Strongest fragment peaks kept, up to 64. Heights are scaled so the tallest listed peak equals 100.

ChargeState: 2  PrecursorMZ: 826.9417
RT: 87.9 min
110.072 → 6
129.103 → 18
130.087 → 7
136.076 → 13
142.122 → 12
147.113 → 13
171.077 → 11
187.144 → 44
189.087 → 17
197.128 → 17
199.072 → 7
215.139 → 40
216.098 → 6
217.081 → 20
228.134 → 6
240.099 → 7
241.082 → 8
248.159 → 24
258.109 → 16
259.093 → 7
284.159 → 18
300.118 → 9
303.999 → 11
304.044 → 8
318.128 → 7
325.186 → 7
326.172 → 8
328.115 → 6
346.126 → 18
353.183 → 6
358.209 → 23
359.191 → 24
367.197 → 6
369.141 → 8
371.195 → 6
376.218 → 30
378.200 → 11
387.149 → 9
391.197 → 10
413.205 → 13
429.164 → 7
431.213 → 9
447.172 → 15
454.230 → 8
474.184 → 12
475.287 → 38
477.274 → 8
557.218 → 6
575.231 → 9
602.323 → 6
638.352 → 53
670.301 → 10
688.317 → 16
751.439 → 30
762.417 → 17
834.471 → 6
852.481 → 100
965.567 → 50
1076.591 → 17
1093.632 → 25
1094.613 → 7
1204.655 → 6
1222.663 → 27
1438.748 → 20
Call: ITSEEQITLYVQTK
Confidence in the match: 99%
Formula: C73H121N17O26; Mass error: +1.2 ppm; Cleavages seen: 11 of 13; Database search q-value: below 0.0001; Residues the ladder does not order: I1-T2, S3-E4
Annotated peaks:
mz,ion
147.113,y1
248.159,y2
376.218,y3
475.287,y4
638.352,y5
751.439,y6
852.481,y7
965.567,y8
1093.632,y9
1222.663,y10
1438.748,y12
215.139,b2
431.213,b4
688.317,b6
129.103,y1-H2O
130.087,y1-NH3
358.209,y3-H2O
359.191,y3-NH3
834.471,y7-H2O
1076.591,y9-NH3
1204.655,y10-H2O
197.128,b2-H2O
284.159,b3-H2O
413.205,b4-H2O
670.301,b6-H2O
187.144,a2
171.077,internal TS-H2O
189.087,internal TS
199.072,internal SE-H2O
217.081,internal SE
228.134,internal VQ
240.099,internal EQ-H2O
241.082,internal EE-H2O
258.109,internal EQ
259.093,internal EE
300.118,internal TSE-H2O
318.128,internal TSE
328.115,internal SEE-H2O
346.126,internal SEE
353.183,internal EQI-H2O
369.141,internal EEQ-H2O
371.195,internal EQI
378.200,internal TLY
387.149,internal EEQ
391.197,internal YVQ
447.172,internal TSEE
474.184,internal SEEQ
477.274,internal TLYV
136.076,imm Y

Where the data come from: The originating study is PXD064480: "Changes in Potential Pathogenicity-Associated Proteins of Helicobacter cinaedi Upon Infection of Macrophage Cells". The specimen is from Helicobacter cinaedi CCUG 18818 = ATCC BAA-847. Sample details: strain: ATCC BAA-847. Digest: trypsin. MS used: Q Exactive HF.